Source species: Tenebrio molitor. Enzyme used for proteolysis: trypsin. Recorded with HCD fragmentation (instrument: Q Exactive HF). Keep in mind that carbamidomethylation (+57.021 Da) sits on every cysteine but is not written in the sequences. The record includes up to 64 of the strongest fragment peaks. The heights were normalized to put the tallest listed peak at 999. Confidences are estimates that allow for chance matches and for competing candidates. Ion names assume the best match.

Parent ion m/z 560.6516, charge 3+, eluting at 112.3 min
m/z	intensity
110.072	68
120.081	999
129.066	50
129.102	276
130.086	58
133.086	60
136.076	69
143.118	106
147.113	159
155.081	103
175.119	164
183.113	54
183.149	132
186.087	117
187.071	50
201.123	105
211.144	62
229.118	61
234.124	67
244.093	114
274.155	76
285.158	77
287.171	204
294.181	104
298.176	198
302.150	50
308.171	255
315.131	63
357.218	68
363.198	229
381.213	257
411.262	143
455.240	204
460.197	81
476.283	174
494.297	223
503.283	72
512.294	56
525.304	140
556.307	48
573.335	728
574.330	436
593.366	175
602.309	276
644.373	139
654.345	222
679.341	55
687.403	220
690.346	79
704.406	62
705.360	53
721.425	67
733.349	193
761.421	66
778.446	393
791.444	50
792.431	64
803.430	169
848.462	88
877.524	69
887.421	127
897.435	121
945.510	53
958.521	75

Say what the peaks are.
y1 +K at 147.113; y2 +F at 294.181; y3 +S at 381.213; y4 +L at 494.297; y5 +V at 593.366; y6 +Q at 721.425; y7 +G at 778.446; b3 +LKD at 357.218; b7 at 803.430; y1-H2O at 129.102; y1-NH3 at 130.086; y4-H2O at 476.283; y7-NH3 at 761.421; internal VGQ at 285.158; Imm-F at 120.081

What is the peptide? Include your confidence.
LKDIFGEVGQVLSFK (99%)

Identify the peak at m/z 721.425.
The signal at m/z 721.425 corresponds to y6, namely the last 6 residues (QVLSFK), charge 1+.

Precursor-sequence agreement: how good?
The mass error is +2.1 ppm, as the calculated m/z is 560.6504.